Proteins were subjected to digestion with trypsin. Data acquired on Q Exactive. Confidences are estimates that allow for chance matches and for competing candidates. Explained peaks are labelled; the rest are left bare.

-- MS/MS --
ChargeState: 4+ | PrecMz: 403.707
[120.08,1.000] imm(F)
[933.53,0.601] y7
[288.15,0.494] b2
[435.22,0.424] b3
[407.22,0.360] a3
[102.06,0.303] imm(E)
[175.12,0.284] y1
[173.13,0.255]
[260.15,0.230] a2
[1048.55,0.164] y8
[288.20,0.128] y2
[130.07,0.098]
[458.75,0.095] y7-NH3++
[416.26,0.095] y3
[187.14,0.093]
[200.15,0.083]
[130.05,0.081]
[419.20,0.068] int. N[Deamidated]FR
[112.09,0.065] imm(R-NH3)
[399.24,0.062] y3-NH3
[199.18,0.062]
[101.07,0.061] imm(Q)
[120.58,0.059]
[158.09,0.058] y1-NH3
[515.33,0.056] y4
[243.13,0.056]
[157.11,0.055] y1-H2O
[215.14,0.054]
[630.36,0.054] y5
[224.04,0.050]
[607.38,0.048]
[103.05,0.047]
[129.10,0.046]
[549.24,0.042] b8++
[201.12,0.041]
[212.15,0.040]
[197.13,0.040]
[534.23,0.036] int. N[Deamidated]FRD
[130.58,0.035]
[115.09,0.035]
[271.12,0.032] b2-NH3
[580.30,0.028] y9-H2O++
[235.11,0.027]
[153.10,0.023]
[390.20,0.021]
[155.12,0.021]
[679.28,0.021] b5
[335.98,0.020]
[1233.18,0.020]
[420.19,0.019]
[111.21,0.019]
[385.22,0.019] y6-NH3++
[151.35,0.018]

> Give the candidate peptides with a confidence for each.
RMFEN[Deamidated]FRDVQLR, 98%

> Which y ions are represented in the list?
y1, y2, y3, y4, y5, y7 and y8.

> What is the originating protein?
UPF0342 protein YheA (yheA, O07542), residues 40 to 51.

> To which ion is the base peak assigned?
At m/z 120.08: imm(F), corresponding to the immonium ion of phenylalanine.

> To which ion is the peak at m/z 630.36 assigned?
The ion observed at m/z 630.36 is y5. It represents the last 5 residues (DVQLR), charge 1+.